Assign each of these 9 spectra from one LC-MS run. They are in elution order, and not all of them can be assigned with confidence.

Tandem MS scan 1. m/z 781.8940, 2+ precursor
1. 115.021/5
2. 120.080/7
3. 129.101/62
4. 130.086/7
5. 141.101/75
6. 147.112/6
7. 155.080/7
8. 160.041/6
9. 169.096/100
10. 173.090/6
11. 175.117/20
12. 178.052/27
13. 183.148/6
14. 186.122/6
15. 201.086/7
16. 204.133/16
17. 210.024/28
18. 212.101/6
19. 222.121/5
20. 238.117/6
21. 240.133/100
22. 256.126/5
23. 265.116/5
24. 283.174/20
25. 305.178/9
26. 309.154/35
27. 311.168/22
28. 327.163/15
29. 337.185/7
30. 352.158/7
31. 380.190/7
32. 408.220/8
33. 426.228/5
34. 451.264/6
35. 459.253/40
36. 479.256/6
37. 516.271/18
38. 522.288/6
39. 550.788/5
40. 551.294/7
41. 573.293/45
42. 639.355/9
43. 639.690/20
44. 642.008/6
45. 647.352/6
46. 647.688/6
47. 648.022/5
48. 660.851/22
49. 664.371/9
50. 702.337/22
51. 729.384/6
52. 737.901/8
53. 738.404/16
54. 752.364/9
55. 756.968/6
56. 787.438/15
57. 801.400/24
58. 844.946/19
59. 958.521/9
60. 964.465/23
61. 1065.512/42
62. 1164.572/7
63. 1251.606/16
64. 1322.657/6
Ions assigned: y1+ +K at 147.112, y2+ +G at 204.133, y3+ +T at 305.178, y5+ +PG at 459.253, y6+ +G at 516.271, y7+ +G at 573.293, y8+ +E at 702.337, y9+ +V at 801.400, y10+ +Y at 964.465, y11+ +T at 1065.512, y12+ +V at 1164.572, y13+ +S at 1251.606, y14+ +A at 1322.657, b2+ +AP at 169.096, b3+ +A at 240.133, b4+ +A at 311.168, y1-H2O+ at 129.101, y1-NH3+ at 130.086, y2-H2O+ at 186.122, b3-H2O+ at 222.121, b5-H2O+ at 380.190, b6-H2O+ at 479.256, a2+ at 141.101, a4+ at 283.174, int GP at 155.080, int GGP at 212.101, int PGT-H2O at 238.117, int PGT at 256.126, int TY at 265.116, int PAAS at 327.163, int PAASV at 426.228
Leading candidate: APAASVTYVEGGPGTGK via the M+1 peak (prob. 99%)
Theoretical neutral mass: 1560.7784 Da | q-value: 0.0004 | Organism: Streptomyces coelicolor | Measured neutral mass: 1561.773 Da (M+1 peak)

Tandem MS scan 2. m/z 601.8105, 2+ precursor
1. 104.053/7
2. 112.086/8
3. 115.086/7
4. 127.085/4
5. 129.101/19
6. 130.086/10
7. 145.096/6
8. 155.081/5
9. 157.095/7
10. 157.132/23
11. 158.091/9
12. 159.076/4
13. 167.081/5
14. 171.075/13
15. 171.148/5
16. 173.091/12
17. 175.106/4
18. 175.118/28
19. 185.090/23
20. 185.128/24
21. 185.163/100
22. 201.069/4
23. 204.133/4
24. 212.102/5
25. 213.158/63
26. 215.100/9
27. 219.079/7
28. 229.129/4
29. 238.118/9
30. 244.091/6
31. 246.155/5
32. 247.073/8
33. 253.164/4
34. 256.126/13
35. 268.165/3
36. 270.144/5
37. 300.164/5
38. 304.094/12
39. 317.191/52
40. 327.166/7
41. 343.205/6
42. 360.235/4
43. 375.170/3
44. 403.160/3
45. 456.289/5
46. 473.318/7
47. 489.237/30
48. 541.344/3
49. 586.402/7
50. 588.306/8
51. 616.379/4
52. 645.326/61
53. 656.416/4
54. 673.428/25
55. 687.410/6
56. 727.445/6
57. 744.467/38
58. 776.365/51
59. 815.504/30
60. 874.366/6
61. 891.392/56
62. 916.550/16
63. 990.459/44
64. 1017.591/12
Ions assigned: y1+ +R at 175.118, y2+ +A at 246.155, y3+ +A at 317.191, y5+ +GD at 489.237, y6+ +V at 588.306, y7+ +G at 645.326, y8+ +M at 776.365, y9+ +N(deam) at 891.392, y10+ +V at 990.459, b2+ +IV at 213.158, y1-NH3+ at 158.091, y2-NH3+ at 229.129, y3-NH3+ at 300.164, y9-NH3+ at 874.366, a2+ at 185.163, int GV-CO at 129.101, int GV at 157.095, int VN(deam) at 215.100, int N(deam)M-CO at 219.079, int GDA at 244.091, int N(deam)M at 247.073, int N(deam)MG at 304.094, int VN(deam)MG at 403.160, Imm-M at 104.053, Imm-R-NH3 at 112.086
Leading candidate: IVVN(deam)MGVGDAAR (prob. 99%)
Theoretical neutral mass: 1201.6125 Da | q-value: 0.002 | Organism: Streptomyces coelicolor | Measured neutral mass: 1201.606 Da

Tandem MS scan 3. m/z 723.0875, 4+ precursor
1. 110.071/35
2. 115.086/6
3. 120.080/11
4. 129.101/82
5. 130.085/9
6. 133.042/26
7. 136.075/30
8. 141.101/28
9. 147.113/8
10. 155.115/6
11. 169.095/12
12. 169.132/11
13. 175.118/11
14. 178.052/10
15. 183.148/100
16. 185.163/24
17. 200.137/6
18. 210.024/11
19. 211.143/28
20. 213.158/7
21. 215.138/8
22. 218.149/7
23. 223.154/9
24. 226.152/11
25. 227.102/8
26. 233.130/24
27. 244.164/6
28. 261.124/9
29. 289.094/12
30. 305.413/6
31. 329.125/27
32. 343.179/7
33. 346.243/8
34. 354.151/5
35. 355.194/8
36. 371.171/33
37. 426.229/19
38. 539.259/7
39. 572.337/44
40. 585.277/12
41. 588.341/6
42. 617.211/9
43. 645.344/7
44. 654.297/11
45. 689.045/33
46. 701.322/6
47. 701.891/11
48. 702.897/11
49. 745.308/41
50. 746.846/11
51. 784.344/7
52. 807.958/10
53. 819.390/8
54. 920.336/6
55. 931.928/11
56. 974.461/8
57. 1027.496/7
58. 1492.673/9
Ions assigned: y1+ +K at 147.113, y2+ +A at 218.149, y3+ +K at 346.243, y5+ +PE at 572.337, b2+ +KP at 226.152, b6+ at 585.277, b7+ +C(cam) at 745.308, y1-H2O+ at 129.101, y1-NH3+ at 130.085, y2-H2O+ at 200.137, Imm-C(cam) at 133.042, Imm-Y at 136.075
Leading candidate: KPAC(cam)GAC(cam)PIAPLC(cam)PAYGEGETDPEKAK via the M+2 peak (prob. 90%)
Theoretical neutral mass: 2886.3350 Da | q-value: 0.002 | Organism: Streptomyces coelicolor | Measured neutral mass: 2888.321 Da (M+2 peak)

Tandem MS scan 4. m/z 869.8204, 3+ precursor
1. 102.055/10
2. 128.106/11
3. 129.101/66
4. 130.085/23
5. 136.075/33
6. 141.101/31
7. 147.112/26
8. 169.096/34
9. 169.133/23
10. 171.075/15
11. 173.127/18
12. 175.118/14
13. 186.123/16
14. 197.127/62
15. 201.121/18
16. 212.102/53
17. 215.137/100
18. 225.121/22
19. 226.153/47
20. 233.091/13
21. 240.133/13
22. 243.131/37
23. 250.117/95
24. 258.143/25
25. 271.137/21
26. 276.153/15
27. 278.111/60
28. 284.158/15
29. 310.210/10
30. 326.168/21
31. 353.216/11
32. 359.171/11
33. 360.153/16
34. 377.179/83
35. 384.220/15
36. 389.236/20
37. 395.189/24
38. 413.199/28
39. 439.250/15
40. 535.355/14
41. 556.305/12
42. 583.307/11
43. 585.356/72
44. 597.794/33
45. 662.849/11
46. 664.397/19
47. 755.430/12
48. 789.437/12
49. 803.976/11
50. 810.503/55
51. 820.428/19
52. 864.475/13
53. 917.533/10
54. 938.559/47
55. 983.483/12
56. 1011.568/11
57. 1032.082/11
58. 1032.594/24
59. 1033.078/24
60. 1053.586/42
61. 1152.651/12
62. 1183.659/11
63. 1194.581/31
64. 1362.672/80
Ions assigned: y1+ +K at 147.112, y2+ +E at 276.153, y3+ +L at 389.236, y5+ +PV at 585.356, y7+ +PK at 810.503, y9+ +GA at 938.559, y10+ +D at 1053.586, y11+ +V at 1152.651, y21+++ at 755.430, b2+ +EL at 243.131, y1-H2O+ at 129.101, y1-NH3+ at 130.085, y2-H2O+ at 258.143, b2-H2O+ at 225.121, b3-H2O+ at 326.168, b4-H2O+ at 413.199, b6-H2O+ at 583.307, b12-H2O++ at 662.849, a1+ at 102.055, a2+ at 215.137, int PVL at 310.210, int PVLE at 439.250, int PKPVL at 535.355, int PKPVLE at 664.397
Leading candidate: ELTSLGLK(cam)EAKDLVDGAPKPVLEK (prob. 15%); else ELTSLGLKEAK(cam)DLVDGAPKPVLEK (prob. 15%)
The site of the modification is ambiguous.
Measured neutral mass: 2606.439 Da

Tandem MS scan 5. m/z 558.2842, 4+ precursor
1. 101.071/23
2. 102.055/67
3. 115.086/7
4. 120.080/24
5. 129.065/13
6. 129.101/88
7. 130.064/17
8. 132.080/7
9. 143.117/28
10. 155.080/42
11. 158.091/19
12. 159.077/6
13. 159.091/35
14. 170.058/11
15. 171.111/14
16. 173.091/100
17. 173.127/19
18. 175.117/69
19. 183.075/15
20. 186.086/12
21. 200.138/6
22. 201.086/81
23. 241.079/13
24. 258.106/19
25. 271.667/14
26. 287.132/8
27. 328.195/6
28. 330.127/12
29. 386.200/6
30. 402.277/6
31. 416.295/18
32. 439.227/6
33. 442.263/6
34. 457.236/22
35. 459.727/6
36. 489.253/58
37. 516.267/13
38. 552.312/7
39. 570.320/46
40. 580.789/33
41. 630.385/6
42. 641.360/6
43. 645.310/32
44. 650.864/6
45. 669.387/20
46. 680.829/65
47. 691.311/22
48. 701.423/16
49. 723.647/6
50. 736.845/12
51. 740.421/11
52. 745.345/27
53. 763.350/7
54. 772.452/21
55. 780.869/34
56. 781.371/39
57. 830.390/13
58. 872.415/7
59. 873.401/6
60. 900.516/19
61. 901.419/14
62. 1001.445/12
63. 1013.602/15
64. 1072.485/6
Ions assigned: y1+ +R at 175.117, y3+ +QW at 489.253, y5+ +SD at 691.311, y7++ +AR at 459.727, y8++ +L at 516.267, y9++ +E at 580.789, y10++ +E at 645.310, y11++ +A at 680.829, y12++ +E at 745.345, y13++ +A at 780.869, b2+ +GA at 129.065, b4+ +KE at 386.200, b5+ +A at 457.236, b6+ +L at 570.320, b7+ +V at 669.387, b8+ +A at 740.421, y1-NH3+ at 158.091, y6-NH3+ at 830.390, y7-NH3+ at 901.419, b3-H2O++ at 120.080, b5-H2O+ at 439.227, b6-H2O+ at 552.312, a2+ at 101.071, int VA-CO at 143.117, int VA at 171.111, int EA-CO at 173.091, int EA-H2O at 183.075, int AK at 200.138, int EA at 201.086, int EAE at 330.127, int KEAL at 442.263, Imm-E at 102.055, Imm-W at 159.091, y13++ isotope at 781.371
Leading candidate: GAKEALVAEAEELARSDQWR via the M+1 peak (prob. 99%)
Theoretical neutral mass: 2228.1186 Da | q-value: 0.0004 | Organism: Streptomyces coelicolor | Measured neutral mass: 2229.108 Da (M+1 peak)

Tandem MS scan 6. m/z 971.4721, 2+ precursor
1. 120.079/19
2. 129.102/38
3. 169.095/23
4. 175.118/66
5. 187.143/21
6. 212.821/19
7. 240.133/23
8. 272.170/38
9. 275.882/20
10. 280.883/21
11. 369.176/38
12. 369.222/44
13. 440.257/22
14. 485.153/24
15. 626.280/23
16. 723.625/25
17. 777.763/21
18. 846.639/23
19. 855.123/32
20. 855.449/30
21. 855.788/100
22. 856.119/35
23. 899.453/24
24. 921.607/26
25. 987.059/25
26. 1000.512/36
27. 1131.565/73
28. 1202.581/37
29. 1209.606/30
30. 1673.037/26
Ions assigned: y1+ +R at 175.118, y2+ +P at 272.170, y3+ +P at 369.222, y4+ +A at 440.257, y9+ at 1000.512, y10+ +M at 1131.565, y11+ +A at 1202.581, b7+ at 626.280, int PAA at 240.133, int PAAE at 369.176
Leading candidate: AADPAAEIAMTWTTAAPPR via the M+1 peak (prob. 90%)
Theoretical neutral mass: 1939.9462 Da | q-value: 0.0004 | Organism: Streptomyces coelicolor | Measured neutral mass: 1940.930 Da (M+1 peak)

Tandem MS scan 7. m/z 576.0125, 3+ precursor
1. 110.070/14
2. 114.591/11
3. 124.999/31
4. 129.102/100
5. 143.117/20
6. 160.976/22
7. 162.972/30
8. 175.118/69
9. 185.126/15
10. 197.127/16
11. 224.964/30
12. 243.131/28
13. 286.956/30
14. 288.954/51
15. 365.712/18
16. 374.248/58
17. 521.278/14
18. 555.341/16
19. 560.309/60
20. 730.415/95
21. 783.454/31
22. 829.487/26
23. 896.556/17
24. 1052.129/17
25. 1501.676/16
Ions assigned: y1+ +R at 175.118, y3+ +KA at 374.248, y5+ +AD at 560.309, y7+ +GL at 730.415, y7++ at 365.712, y8+ +V at 829.487, b5+ at 555.341, b7+ +LD at 783.454, b8+ +L at 896.556, int AL at 185.126, int LE at 243.131
Leading candidate: KALELLDLVGLADKAR via the M+1 peak (prob. 90%)
Theoretical neutral mass: 1724.0196 Da | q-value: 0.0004 | Organism: Streptomyces coelicolor | Measured neutral mass: 1725.016 Da (M+1 peak)

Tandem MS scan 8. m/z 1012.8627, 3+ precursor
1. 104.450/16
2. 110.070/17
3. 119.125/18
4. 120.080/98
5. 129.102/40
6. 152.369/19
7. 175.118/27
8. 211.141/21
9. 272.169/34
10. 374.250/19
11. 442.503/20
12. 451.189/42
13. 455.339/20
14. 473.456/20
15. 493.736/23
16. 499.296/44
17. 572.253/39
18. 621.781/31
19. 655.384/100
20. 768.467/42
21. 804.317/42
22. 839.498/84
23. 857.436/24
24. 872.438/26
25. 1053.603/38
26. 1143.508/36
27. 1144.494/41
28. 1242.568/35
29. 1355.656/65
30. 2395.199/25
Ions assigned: y1+ +R at 175.118, y2+ +P at 272.169, y5+ +GGI at 499.296, y7+ +GV at 655.384, y8+ +L at 768.467, y9+ +A at 839.498, y11+ +DV at 1053.603, b7+ at 804.317, b8++ +P at 451.189, b10+ +IE at 1143.508, b10++ at 572.253, b11+ +V at 1242.568, b11++ at 621.781, b12+ +I at 1355.656, int PI at 211.141
Leading candidate: MGDRTNEPIEVIPTGSTALDVALGVGGIPR via the M+1 peak (prob. 90%)
Theoretical neutral mass: 3034.5757 Da | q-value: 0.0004 | Organism: Streptomyces coelicolor | Measured neutral mass: 3035.566 Da (M+1 peak)

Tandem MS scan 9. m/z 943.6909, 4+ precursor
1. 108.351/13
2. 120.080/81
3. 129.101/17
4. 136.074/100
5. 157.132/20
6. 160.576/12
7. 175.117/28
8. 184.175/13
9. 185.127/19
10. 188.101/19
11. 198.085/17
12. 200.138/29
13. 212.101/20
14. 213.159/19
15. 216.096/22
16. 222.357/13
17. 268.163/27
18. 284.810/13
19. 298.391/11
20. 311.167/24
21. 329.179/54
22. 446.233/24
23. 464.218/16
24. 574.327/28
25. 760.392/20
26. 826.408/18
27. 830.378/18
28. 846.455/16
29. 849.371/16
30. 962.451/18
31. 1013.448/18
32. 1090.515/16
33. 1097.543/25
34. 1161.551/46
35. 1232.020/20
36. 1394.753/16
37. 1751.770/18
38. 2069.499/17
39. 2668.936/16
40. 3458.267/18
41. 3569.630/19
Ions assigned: y1+ +R at 175.117, y4+ +GVD at 446.233, y5+ +K at 574.327, y7+ +C(cam)D at 849.371, y8+ +L at 962.451, y9+ +Q at 1090.515, y10+ +A at 1161.551, y18++ at 1013.448, b2+ +NT at 216.096, b3+ +L at 329.179, b8+ at 830.378, b11+ +PVA at 1097.543, b2-H2O+ at 198.085, b3-H2O+ at 311.167, a2+ at 188.101, int LA-CO at 157.132, int LA at 185.127, int VL at 213.159, int PVA at 268.163, Imm-F at 120.080, Imm-Y at 136.074
Leading candidate: NTLLDTGDPVAVLASDYTC(cam)DGGFNIAQLC(cam)DKGVDR via the M+1 peak (prob. 85%); else NTLLDTGDPVAVLASDYTC(cam)DGGFN(deam)IAQLC(cam)DKGVDR (prob. 5%)
The 1 Da shift has two readings: isotope or deamidation.
Theoretical neutral mass: 3769.7564 Da | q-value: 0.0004 | Organism: Streptomyces coelicolor | Measured neutral mass: 3770.734 Da (M+1 peak)

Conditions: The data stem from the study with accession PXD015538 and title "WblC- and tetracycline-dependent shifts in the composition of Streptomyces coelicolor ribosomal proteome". Derived from Streptomyces coelicolor A3(2). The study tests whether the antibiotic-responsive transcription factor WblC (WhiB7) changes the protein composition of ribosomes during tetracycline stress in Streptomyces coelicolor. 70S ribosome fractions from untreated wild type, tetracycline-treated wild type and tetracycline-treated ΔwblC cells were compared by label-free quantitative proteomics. Recorded for this sample: strain: A3(2); material: 70S ribosome fraction; genotype: wild type; treatment: untreated. The digest was prepared with trypsin. Acquisition details: instrument Q Exactive, fragmentation HCD.